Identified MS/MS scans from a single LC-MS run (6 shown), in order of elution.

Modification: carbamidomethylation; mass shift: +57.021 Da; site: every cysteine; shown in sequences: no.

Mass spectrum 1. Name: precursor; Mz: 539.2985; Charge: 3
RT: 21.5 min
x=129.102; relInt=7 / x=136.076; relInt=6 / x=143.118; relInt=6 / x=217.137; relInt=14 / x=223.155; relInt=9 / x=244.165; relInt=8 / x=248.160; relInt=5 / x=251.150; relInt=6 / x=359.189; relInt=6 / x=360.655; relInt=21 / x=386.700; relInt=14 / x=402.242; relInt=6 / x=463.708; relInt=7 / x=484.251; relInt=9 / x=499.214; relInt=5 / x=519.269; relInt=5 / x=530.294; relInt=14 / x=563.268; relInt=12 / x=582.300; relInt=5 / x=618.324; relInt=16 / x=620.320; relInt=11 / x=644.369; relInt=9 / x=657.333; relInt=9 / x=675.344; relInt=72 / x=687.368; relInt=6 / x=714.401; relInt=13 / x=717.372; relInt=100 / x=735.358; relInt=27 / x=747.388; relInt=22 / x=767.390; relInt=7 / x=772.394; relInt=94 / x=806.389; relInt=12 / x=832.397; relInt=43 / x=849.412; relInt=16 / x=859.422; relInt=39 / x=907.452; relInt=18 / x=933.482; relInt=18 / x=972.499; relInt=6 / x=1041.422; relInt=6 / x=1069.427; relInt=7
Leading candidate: AKVPFTISPGSEQVR
Chance of being right: 0.90
Modified residues: none; Precursor mass error: +0.4 ppm; Matched intensity: 38%; Cleavages seen: 6 of 14
Explained peaks:
x=129.102; relInt=7; assignment=? / x=136.076; relInt=6; assignment=? / x=143.118; relInt=6; assignment=? / x=217.137; relInt=14; assignment=? / x=223.155; relInt=9; assignment=? / x=244.165; relInt=8; assignment=? / x=248.160; relInt=5; assignment=? / x=251.150; relInt=6; assignment=? / x=359.189; relInt=6; assignment=? / x=360.655; relInt=21; assignment=? / x=386.700; relInt=14; assignment=y7++ / x=402.242; relInt=6; assignment=y3+ / x=463.708; relInt=7; assignment=? / x=484.251; relInt=9; assignment=? / x=499.214; relInt=5; assignment=int(PGSEQ) / x=519.269; relInt=5; assignment=? / x=530.294; relInt=14; assignment=? / x=563.268; relInt=12; assignment=? / x=582.300; relInt=5; assignment=? / x=618.324; relInt=16; assignment=y5+ / x=620.320; relInt=11; assignment=? / x=644.369; relInt=9; assignment=b6+ / x=657.333; relInt=9; assignment=y6-H2O+ / x=675.344; relInt=72; assignment=y6+ / x=687.368; relInt=6; assignment=? / x=714.401; relInt=13; assignment=? / x=717.372; relInt=100; assignment=? / x=735.358; relInt=27; assignment=? / x=747.388; relInt=22; assignment=? / x=767.390; relInt=7; assignment=? / x=772.394; relInt=94; assignment=y7+ / x=806.389; relInt=12; assignment=? / x=832.397; relInt=43; assignment=? / x=849.412; relInt=16; assignment=? / x=859.422; relInt=39; assignment=y8+ / x=907.452; relInt=18; assignment=? / x=933.482; relInt=18; assignment=? / x=972.499; relInt=6; assignment=y9+ / x=1041.422; relInt=6; assignment=? / x=1069.427; relInt=7; assignment=?

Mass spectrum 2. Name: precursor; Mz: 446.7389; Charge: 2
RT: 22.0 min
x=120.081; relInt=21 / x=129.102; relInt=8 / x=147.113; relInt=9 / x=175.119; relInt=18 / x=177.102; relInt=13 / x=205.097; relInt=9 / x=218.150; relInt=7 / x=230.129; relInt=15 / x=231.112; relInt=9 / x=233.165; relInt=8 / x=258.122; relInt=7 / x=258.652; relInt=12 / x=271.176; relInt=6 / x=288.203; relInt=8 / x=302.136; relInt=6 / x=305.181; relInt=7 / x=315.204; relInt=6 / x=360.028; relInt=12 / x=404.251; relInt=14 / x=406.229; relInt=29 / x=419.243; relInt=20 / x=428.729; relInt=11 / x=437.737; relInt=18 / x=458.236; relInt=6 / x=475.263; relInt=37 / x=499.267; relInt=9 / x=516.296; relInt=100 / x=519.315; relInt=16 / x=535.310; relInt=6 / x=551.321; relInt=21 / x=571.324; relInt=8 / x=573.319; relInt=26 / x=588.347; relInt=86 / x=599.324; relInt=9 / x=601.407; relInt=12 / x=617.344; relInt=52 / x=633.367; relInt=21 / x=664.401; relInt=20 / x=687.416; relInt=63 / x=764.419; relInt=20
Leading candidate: QFTPMLR
Chance of being right: 0.99
Modified residues: none; Precursor mass error: -0.5 ppm; Matched intensity: 37%; Cleavages seen: 6 of 6
Explained peaks:
x=120.081; relInt=21; assignment=Imm-F / x=129.102; relInt=8; assignment=? / x=147.113; relInt=9; assignment=? / x=175.119; relInt=18; assignment=y1+ / x=177.102; relInt=13; assignment=? / x=205.097; relInt=9; assignment=? / x=218.150; relInt=7; assignment=? / x=230.129; relInt=15; assignment=? / x=231.112; relInt=9; assignment=? / x=233.165; relInt=8; assignment=? / x=258.122; relInt=7; assignment=b2-H2O+ / x=258.652; relInt=12; assignment=y4++ / x=271.176; relInt=6; assignment=y2-NH3+ / x=288.203; relInt=8; assignment=y2+ / x=302.136; relInt=6; assignment=? / x=305.181; relInt=7; assignment=? / x=315.204; relInt=6; assignment=? / x=360.028; relInt=12; assignment=? / x=404.251; relInt=14; assignment=? / x=406.229; relInt=29; assignment=? / x=419.243; relInt=20; assignment=y3+ / x=428.729; relInt=11; assignment=? / x=437.737; relInt=18; assignment=precursor-H2O++ / x=458.236; relInt=6; assignment=? / x=475.263; relInt=37; assignment=? / x=499.267; relInt=9; assignment=y4-NH3+ / x=516.296; relInt=100; assignment=y4+ / x=519.315; relInt=16; assignment=? / x=535.310; relInt=6; assignment=? / x=551.321; relInt=21; assignment=? / x=571.324; relInt=8; assignment=? / x=573.319; relInt=26; assignment=? / x=588.347; relInt=86; assignment=? / x=599.324; relInt=9; assignment=? / x=601.407; relInt=12; assignment=? / x=617.344; relInt=52; assignment=y5+ / x=633.367; relInt=21; assignment=? / x=664.401; relInt=20; assignment=? / x=687.416; relInt=63; assignment=? / x=764.419; relInt=20; assignment=y6+

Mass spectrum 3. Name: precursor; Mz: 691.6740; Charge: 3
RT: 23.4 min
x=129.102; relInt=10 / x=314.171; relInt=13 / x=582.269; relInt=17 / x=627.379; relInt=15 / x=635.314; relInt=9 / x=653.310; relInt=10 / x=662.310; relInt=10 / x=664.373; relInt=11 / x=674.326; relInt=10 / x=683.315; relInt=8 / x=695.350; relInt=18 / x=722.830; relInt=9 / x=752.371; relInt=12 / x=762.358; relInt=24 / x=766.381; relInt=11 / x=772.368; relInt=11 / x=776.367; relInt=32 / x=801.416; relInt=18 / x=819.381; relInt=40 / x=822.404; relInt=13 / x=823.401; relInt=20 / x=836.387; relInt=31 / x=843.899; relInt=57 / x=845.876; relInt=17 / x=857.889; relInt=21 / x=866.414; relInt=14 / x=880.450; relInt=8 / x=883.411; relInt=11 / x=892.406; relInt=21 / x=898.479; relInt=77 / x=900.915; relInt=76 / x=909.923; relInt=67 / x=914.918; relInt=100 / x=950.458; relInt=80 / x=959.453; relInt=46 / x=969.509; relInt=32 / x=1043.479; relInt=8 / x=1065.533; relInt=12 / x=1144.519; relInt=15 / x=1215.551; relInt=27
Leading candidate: LESVTVTQATSHPNWSMGK
Chance of being right: 0.90
Modified residues: none; Precursor mass error: +0.2 ppm; Matched intensity: 12%; Cleavages seen: 6 of 18
Explained peaks:
x=129.102; relInt=10; assignment=y1-H2O+ / x=314.171; relInt=13; assignment=? / x=582.269; relInt=17; assignment=? / x=627.379; relInt=15; assignment=? / x=635.314; relInt=9; assignment=? / x=653.310; relInt=10; assignment=? / x=662.310; relInt=10; assignment=? / x=664.373; relInt=11; assignment=? / x=674.326; relInt=10; assignment=? / x=683.315; relInt=8; assignment=? / x=695.350; relInt=18; assignment=? / x=722.830; relInt=9; assignment=y13++ / x=752.371; relInt=12; assignment=? / x=762.358; relInt=24; assignment=? / x=766.381; relInt=11; assignment=? / x=772.368; relInt=11; assignment=y14++ / x=776.367; relInt=32; assignment=? / x=801.416; relInt=18; assignment=? / x=819.381; relInt=40; assignment=y7+ / x=822.404; relInt=13; assignment=? / x=823.401; relInt=20; assignment=? / x=836.387; relInt=31; assignment=? / x=843.899; relInt=57; assignment=? / x=845.876; relInt=17; assignment=? / x=857.889; relInt=21; assignment=? / x=866.414; relInt=14; assignment=? / x=880.450; relInt=8; assignment=? / x=883.411; relInt=11; assignment=? / x=892.406; relInt=21; assignment=? / x=898.479; relInt=77; assignment=? / x=900.915; relInt=76; assignment=? / x=909.923; relInt=67; assignment=? / x=914.918; relInt=100; assignment=? / x=950.458; relInt=80; assignment=? / x=959.453; relInt=46; assignment=? / x=969.509; relInt=32; assignment=? / x=1043.479; relInt=8; assignment=y9+ / x=1065.533; relInt=12; assignment=? / x=1144.519; relInt=15; assignment=y10+ / x=1215.551; relInt=27; assignment=y11+
Probably co-isolated: LAEVAPHFAEIGK, charge 2, m/z 691.38; its peaks: b3+ 314.171, y8+ 898.479, y9+ 969.509, b10+ 1065.533

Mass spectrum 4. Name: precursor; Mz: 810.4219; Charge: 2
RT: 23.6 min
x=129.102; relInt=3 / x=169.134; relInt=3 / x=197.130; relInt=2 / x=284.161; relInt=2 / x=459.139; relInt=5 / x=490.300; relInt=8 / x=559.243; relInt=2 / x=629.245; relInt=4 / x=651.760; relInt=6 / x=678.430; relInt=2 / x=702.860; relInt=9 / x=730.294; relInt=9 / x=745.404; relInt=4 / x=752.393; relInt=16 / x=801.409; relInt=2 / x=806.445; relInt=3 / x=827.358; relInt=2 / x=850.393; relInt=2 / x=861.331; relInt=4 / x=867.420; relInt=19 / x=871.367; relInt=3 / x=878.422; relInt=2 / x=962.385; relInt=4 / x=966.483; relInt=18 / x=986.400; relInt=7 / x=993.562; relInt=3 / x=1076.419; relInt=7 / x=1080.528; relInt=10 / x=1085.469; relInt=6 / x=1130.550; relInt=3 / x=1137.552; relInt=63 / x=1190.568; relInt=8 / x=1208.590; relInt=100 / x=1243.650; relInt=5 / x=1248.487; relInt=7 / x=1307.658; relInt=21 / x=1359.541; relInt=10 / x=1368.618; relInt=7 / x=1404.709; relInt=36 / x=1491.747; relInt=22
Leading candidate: KSPVAGNVDFDTLTR
Chance of being right: 0.99
Modified residues: none; Precursor mass error: -1.4 ppm; Matched intensity: 76%; Cleavages seen: 10 of 14
Explained peaks:
x=129.102; relInt=3; assignment=? / x=169.134; relInt=3; assignment=int(PV-CO) / x=197.130; relInt=2; assignment=int(PV) / x=284.161; relInt=2; assignment=int(SPV) / x=459.139; relInt=5; assignment=? / x=490.300; relInt=8; assignment=y4+ / x=559.243; relInt=2; assignment=? / x=629.245; relInt=4; assignment=? / x=651.760; relInt=6; assignment=? / x=678.430; relInt=2; assignment=? / x=702.860; relInt=9; assignment=y13++ / x=730.294; relInt=9; assignment=? / x=745.404; relInt=4; assignment=? / x=752.393; relInt=16; assignment=y6+ / x=801.409; relInt=2; assignment=? / x=806.445; relInt=3; assignment=? / x=827.358; relInt=2; assignment=? / x=850.393; relInt=2; assignment=y7-NH3+ / x=861.331; relInt=4; assignment=? / x=867.420; relInt=19; assignment=y7+ / x=871.367; relInt=3; assignment=? / x=878.422; relInt=2; assignment=? / x=962.385; relInt=4; assignment=? / x=966.483; relInt=18; assignment=y8+ / x=986.400; relInt=7; assignment=? / x=993.562; relInt=3; assignment=? / x=1076.419; relInt=7; assignment=? / x=1080.528; relInt=10; assignment=y9+ / x=1085.469; relInt=6; assignment=? / x=1130.550; relInt=3; assignment=b11+ / x=1137.552; relInt=63; assignment=y10+ / x=1190.568; relInt=8; assignment=y11-H2O+ / x=1208.590; relInt=100; assignment=y11+ / x=1243.650; relInt=5; assignment=? / x=1248.487; relInt=7; assignment=? / x=1307.658; relInt=21; assignment=y12+ / x=1359.541; relInt=10; assignment=? / x=1368.618; relInt=7; assignment=? / x=1404.709; relInt=36; assignment=y13+ / x=1491.747; relInt=22; assignment=y14+

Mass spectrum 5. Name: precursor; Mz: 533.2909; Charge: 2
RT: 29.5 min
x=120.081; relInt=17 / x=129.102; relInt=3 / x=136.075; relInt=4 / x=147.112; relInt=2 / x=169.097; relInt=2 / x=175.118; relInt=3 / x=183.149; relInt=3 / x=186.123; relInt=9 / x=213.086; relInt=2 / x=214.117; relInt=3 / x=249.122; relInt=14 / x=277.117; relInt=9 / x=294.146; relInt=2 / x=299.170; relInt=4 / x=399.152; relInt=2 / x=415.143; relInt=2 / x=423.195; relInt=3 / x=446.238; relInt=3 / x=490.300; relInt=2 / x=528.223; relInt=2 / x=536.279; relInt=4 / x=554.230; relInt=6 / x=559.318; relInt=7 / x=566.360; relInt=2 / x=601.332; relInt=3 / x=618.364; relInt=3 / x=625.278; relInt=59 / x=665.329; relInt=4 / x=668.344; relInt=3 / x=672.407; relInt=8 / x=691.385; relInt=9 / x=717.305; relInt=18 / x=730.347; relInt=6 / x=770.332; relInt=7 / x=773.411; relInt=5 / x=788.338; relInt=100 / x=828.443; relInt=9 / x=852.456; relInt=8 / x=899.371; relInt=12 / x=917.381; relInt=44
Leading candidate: NVGIQFLM(ox)K
Chance of being right: 0.90
Modified residues: oxidation on M8; Precursor mass error: -1.5 ppm; Matched intensity: 15%; Cleavages seen: 3 of 8
Explained peaks:
x=120.081; relInt=17; assignment=Imm-F / x=129.102; relInt=3; assignment=y1-H2O+ / x=136.075; relInt=4; assignment=? / x=147.112; relInt=2; assignment=y1+ / x=169.097; relInt=2; assignment=? / x=175.118; relInt=3; assignment=? / x=183.149; relInt=3; assignment=? / x=186.123; relInt=9; assignment=a2+ / x=213.086; relInt=2; assignment=? / x=214.117; relInt=3; assignment=b2+ / x=249.122; relInt=14; assignment=? / x=277.117; relInt=9; assignment=y2-NH3+ / x=294.146; relInt=2; assignment=y2+ / x=299.170; relInt=4; assignment=? / x=399.152; relInt=2; assignment=? / x=415.143; relInt=2; assignment=? / x=423.195; relInt=3; assignment=? / x=446.238; relInt=3; assignment=? / x=490.300; relInt=2; assignment=y4-CH4SO+ / x=528.223; relInt=2; assignment=? / x=536.279; relInt=4; assignment=? / x=554.230; relInt=6; assignment=? / x=559.318; relInt=7; assignment=? / x=566.360; relInt=2; assignment=? / x=601.332; relInt=3; assignment=? / x=618.364; relInt=3; assignment=y5-CH4SO+ / x=625.278; relInt=59; assignment=? / x=665.329; relInt=4; assignment=y5-NH3+ / x=668.344; relInt=3; assignment=? / x=672.407; relInt=8; assignment=? / x=691.385; relInt=9; assignment=? / x=717.305; relInt=18; assignment=? / x=730.347; relInt=6; assignment=? / x=770.332; relInt=7; assignment=? / x=773.411; relInt=5; assignment=? / x=788.338; relInt=100; assignment=? / x=828.443; relInt=9; assignment=? / x=852.456; relInt=8; assignment=y7+ / x=899.371; relInt=12; assignment=? / x=917.381; relInt=44; assignment=?

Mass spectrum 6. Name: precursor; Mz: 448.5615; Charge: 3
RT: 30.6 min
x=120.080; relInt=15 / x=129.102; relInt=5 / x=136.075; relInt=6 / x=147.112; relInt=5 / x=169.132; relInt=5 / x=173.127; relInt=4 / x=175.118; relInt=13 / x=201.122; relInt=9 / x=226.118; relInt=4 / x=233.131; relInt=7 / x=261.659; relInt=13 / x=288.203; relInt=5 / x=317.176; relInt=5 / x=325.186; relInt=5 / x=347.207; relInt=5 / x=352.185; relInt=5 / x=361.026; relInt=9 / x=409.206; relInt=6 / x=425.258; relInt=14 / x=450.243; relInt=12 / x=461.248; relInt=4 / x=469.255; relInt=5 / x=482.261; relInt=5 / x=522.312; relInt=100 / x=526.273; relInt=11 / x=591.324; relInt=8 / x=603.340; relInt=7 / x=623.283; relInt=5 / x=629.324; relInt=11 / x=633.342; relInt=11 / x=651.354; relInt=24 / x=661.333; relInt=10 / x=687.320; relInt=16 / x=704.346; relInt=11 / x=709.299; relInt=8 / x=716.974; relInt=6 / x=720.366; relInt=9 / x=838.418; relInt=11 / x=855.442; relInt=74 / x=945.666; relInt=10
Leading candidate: M(ox)LDLGFEPHIR
Chance of being right: 0.99
Modified residues: oxidation on M1; Precursor mass error: -5.7 ppm; Matched intensity: 62%; Cleavages seen: 6 of 10
Explained peaks:
x=120.080; relInt=15; assignment=Imm-F / x=129.102; relInt=5; assignment=? / x=136.075; relInt=6; assignment=? / x=147.112; relInt=5; assignment=? / x=169.132; relInt=5; assignment=? / x=173.127; relInt=4; assignment=? / x=175.118; relInt=13; assignment=y1+ / x=201.122; relInt=9; assignment=? / x=226.118; relInt=4; assignment=? / x=233.131; relInt=7; assignment=a2+ / x=261.659; relInt=13; assignment=y4++ / x=288.203; relInt=5; assignment=y2+ / x=317.176; relInt=5; assignment=y5-H2O++ / x=325.186; relInt=5; assignment=? / x=347.207; relInt=5; assignment=? / x=352.185; relInt=5; assignment=? / x=361.026; relInt=9; assignment=? / x=409.206; relInt=6; assignment=? / x=425.258; relInt=14; assignment=y3+ / x=450.243; relInt=12; assignment=? / x=461.248; relInt=4; assignment=? / x=469.255; relInt=5; assignment=? / x=482.261; relInt=5; assignment=b5-CH4SO+ / x=522.312; relInt=100; assignment=y4+ / x=526.273; relInt=11; assignment=? / x=591.324; relInt=8; assignment=? / x=603.340; relInt=7; assignment=? / x=623.283; relInt=5; assignment=? / x=629.324; relInt=11; assignment=b6-CH4SO+ / x=633.342; relInt=11; assignment=y5-H2O+ / x=651.354; relInt=24; assignment=y5+ / x=661.333; relInt=10; assignment=? / x=687.320; relInt=16; assignment=? / x=704.346; relInt=11; assignment=? / x=709.299; relInt=8; assignment=? / x=716.974; relInt=6; assignment=? / x=720.366; relInt=9; assignment=? / x=838.418; relInt=11; assignment=y7-NH3+ / x=855.442; relInt=74; assignment=y7+ / x=945.666; relInt=10; assignment=?

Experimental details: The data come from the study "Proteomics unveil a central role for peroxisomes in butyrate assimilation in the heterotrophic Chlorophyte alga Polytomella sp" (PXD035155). The sample under study is from Polytomella sp. SAG 198.80. Conditions of this sample: strain: SAG 198.80; material: cells; medium: HBP medium with butyrate (1 gC/L); time: exponential growth phase. Protein cleavage by trypsin. Instrument of acquisition: Q Exactive HF.